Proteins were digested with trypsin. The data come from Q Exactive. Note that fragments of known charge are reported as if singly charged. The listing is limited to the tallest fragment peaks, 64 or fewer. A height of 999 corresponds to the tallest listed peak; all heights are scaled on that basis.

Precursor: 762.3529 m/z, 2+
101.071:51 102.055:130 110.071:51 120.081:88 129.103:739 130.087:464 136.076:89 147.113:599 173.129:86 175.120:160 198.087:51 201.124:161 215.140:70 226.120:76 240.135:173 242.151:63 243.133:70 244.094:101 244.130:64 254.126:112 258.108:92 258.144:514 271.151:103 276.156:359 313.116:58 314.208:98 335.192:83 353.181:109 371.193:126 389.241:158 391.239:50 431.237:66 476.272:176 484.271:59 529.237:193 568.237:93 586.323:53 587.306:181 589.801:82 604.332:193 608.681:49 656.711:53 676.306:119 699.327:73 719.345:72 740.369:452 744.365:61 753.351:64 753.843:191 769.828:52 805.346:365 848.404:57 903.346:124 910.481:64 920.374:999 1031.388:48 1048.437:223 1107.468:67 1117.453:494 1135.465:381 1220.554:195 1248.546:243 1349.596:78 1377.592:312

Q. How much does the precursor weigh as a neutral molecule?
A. The expression (m/z − 1.00728) × 2 evaluates to 1522.691 Da.

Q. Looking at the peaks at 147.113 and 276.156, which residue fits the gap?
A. The gap equals 129.043 and corresponds to glutamate (E), which has a residue mass of 129.043.

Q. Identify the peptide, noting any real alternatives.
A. NREEFEDQSLEK (99%)

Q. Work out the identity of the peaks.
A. [(101.071, "imm Q"), (102.055, "imm E"), (120.081, "imm F"), (129.103, "y(1)-H2O"), (130.087, "y(1)-NH3"), (147.113, "y(1)"), (173.129, "int. SL-CO"), (201.124, "int. SL"), (215.140, "int. LE-CO"), (243.133, "int. LE"), (244.094, "int. DQ"), (254.126, "b(2)-NH3"), (258.144, "y(2)-H2O"), (271.151, "b(2)"), (276.156, "y(2)"), (389.241, "y(3)"), (476.272, "y(4)"), (529.237, "b(4)"), (568.237, "b(9)++"), (586.323, "y(5)-H2O"), (587.306, "y(5)-NH3"), (604.332, "y(5)"), (676.306, "b(5)"), (753.351, "p-H2O++"), (753.843, "p-NH3++"), (805.346, "b(6)"), (848.404, "y(7)"), (903.346, "b(7)-NH3"), (920.374, "b(7)"), (1048.437, "b(8)"), (1107.468, "a(9)"), (1117.453, "b(9)-H2O"), (1135.465, "b(9)"), (1220.554, "a(10)"), (1248.546, "b(10)"), (1349.596, "a(11)"), (1377.592, "b(11)")]